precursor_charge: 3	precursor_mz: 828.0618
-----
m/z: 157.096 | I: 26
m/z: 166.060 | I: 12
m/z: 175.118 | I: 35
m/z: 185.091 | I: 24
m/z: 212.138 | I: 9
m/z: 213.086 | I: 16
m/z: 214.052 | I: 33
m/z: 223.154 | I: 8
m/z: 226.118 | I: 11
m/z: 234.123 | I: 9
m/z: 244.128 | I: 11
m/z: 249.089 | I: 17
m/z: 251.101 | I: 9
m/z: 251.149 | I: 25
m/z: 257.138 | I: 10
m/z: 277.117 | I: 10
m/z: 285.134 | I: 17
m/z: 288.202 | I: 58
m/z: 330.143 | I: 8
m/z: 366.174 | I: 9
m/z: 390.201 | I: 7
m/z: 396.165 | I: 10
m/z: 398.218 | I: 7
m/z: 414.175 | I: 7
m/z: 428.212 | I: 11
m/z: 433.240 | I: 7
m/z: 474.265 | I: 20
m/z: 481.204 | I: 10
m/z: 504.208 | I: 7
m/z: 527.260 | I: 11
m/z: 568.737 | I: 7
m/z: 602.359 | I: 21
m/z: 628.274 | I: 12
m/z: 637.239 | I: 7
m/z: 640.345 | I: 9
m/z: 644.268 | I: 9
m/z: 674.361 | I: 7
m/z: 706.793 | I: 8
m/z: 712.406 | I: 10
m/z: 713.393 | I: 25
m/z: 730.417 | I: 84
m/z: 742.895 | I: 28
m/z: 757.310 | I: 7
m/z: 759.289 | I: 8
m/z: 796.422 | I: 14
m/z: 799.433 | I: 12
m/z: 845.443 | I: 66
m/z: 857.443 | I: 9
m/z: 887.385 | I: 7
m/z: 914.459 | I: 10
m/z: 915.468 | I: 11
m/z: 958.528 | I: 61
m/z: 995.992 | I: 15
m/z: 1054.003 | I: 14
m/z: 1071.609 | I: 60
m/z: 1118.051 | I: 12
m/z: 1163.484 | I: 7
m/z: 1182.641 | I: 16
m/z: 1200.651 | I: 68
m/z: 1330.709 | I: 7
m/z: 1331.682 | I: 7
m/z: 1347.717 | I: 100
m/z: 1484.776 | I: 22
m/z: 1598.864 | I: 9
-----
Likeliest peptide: TM[+15.9949]KDYN[+0.9840]DIHFELIDQKGEIR [80%] / anything else [20%]
Interpreted peaks:
-----
m/z: 157.096 | I: 26 n/a
m/z: 166.060 | I: 12 n/a
m/z: 175.118 | I: 35 y1
m/z: 185.091 | I: 24 b2-CH4SO
m/z: 212.138 | I: 9 n/a
m/z: 213.086 | I: 16 n/a
m/z: 214.052 | I: 33 n/a
m/z: 223.154 | I: 8 internal-IH-CO
m/z: 226.118 | I: 11 n/a
m/z: 234.123 | I: 9 n/a
m/z: 244.128 | I: 11 internal-KD
m/z: 249.089 | I: 17 b2
m/z: 251.101 | I: 9 n/a
m/z: 251.149 | I: 25 internal-IH
m/z: 257.138 | I: 10 internal-HF-CO
m/z: 277.117 | I: 10 internal-FE
m/z: 285.134 | I: 17 internal-HF
m/z: 288.202 | I: 58 y2
m/z: 330.143 | I: 8 n/a
m/z: 366.174 | I: 9 internal-DIH
m/z: 390.201 | I: 7 internal-FEL
m/z: 396.165 | I: 10 internal-HFE-H2O
m/z: 398.218 | I: 7 internal-IHF
m/z: 414.175 | I: 7 internal-HFE
m/z: 428.212 | I: 11 b4-CH4SO
m/z: 433.240 | I: 7 n/a
m/z: 474.265 | I: 20 y4
m/z: 481.204 | I: 10 internal-N[+0.9840]DIH
m/z: 504.208 | I: 7 n/a
m/z: 527.260 | I: 11 internal-IHFE
m/z: 568.737 | I: 7 n/a
m/z: 602.359 | I: 21 y5
m/z: 628.274 | I: 12 n/a
m/z: 637.239 | I: 7 n/a
m/z: 640.345 | I: 9 n/a
m/z: 644.268 | I: 9 n/a
m/z: 674.361 | I: 7 y11^2
m/z: 706.793 | I: 8 n/a
m/z: 712.406 | I: 10 y6-H2O
m/z: 713.393 | I: 25 y6-NH3
m/z: 730.417 | I: 84 y6
m/z: 742.895 | I: 28 y12^2
m/z: 757.310 | I: 7 n/a
m/z: 759.289 | I: 8 n/a
m/z: 796.422 | I: 14 n/a
m/z: 799.433 | I: 12 y13^2
m/z: 845.443 | I: 66 y7
m/z: 857.443 | I: 9 n/a
m/z: 887.385 | I: 7 n/a
m/z: 914.459 | I: 10 y15^2
m/z: 915.468 | I: 11 n/a
m/z: 958.528 | I: 61 y8
m/z: 995.992 | I: 15 y16^2
m/z: 1054.003 | I: 14 n/a
m/z: 1071.609 | I: 60 y9
m/z: 1118.051 | I: 12 n/a
m/z: 1163.484 | I: 7 n/a
m/z: 1182.641 | I: 16 y10-H2O
m/z: 1200.651 | I: 68 y10
m/z: 1330.709 | I: 7 n/a
m/z: 1331.682 | I: 7 n/a
m/z: 1347.717 | I: 100 y11
m/z: 1484.776 | I: 22 y12
m/z: 1598.864 | I: 9 n/a
-----

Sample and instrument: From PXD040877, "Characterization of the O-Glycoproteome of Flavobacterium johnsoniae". The sample was sourced from Flavobacterium johnsoniae UW101. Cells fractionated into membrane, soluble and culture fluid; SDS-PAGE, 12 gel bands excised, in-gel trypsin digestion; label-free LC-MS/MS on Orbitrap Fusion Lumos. Proteolysis: trypsin. Acquired on Orbitrap Fusion Lumos.